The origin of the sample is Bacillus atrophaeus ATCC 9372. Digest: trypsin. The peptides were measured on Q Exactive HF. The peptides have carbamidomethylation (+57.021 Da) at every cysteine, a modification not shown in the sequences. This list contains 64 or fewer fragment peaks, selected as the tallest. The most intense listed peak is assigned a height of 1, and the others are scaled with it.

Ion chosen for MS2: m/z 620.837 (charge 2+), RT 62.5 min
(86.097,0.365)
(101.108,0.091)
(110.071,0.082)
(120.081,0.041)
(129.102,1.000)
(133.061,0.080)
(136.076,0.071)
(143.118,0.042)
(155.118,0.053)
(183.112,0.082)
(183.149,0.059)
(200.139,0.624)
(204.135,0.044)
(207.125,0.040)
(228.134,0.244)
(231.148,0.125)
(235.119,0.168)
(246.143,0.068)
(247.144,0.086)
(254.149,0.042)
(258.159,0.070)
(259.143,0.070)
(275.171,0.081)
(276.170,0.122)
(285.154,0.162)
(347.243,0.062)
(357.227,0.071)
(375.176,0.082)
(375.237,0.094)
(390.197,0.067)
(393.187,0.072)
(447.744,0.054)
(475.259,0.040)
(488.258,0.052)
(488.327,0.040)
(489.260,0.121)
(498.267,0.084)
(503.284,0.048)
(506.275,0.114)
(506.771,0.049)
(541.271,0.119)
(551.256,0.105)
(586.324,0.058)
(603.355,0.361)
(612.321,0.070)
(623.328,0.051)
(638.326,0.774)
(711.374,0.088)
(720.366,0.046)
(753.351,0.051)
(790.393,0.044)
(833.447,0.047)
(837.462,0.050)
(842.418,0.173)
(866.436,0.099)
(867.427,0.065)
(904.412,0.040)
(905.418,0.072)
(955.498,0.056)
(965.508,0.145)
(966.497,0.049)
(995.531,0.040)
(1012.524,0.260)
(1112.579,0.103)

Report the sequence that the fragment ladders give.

Precursor m/z 620.837, charge 2+, neutral mass 1239.659 Da.

The y ions, taken from the C-terminus, build up from water plus a proton (19.018):
y1 133.061: +114.043 = N
y2 246.143: +113.082 = L/I
y? 541.271: +295.128 = a gap that this step does not resolve
y? 638.326: +97.055 = P
y? 753.351: +115.025 = D
y? 866.436: +113.085 = L/I
y? 965.508: +99.072 = V
y? 1112.579: +147.071 = F
MH+ - last y ion: 128.09 = K

b series (read from the N-terminus; start 1.007, a proton):
b2 276.170: +275.163 = a gap (could be F + K, in either order)
b3 375.237: +99.067 = V
b4 488.327: +113.090 = L/I
b5 603.355: +115.028 = D
b7 837.462: +234.107 = a gap (could be A + Y, or F + S, or H + P, in either order)
b9 995.531: +158.069 = a gap (could be A + S, or G + T, in either order)
Delta (MH+ - H2O - last b): 227.13 = a gap (could be A + R, or L/I + N, or Q + V, in either order)

Across the two ladders, b 837.462 to the complement of y 541.271: 137.06 = H

Partial sequence: KFVLDPH[158.069 Da]LN. L is written for L/I.

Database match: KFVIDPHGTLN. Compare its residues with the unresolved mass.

Gap 158.069 -> GT (158.069)
Calculated mass 1239.661 Da; observed 1239.659 Da.

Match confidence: 0.99
Matched peaks:
- imm(L/I), 86.097
- a1+, 101.108
- imm(H), 110.071
- imm(F), 120.081
- y1+, 133.061
- PH-CO internal, 207.125
- PH internal, 235.119
- y2+, 246.143
- FV internal, 247.144
- b2-H2O+, 258.159
- b2-NH3+, 259.143
- b2+, 276.170
- a3+, 347.243
- b3-H2O+, 357.227
- b3+, 375.237
- PHGT internal, 393.187
- b8++, 447.744
- FVID internal, 475.259
- b4+, 488.327
- b9-H2O++, 489.260
- b9++, 498.267
- PHGTL internal, 506.275
- y5+, 541.271
- b5-NH3+, 586.324
- b5+, 603.355
- precursor-NH3++, 612.321
- y6+, 638.326
- y7+, 753.351
- b7+, 837.462
- y8+, 866.436
- y9+, 965.508
- b9+, 995.531
- y10+, 1112.579
Probable second peptide in the scan: NIGIMAHIDAGK (2+, m/z 620.33): y2+ 204.135, b2+ 228.134, y3+ 275.171, b3+ 285.154, y4+ 390.197, y5+ 503.284, y7+ 711.374, y8+ 842.418, y9+ 955.498, y10+ 1012.524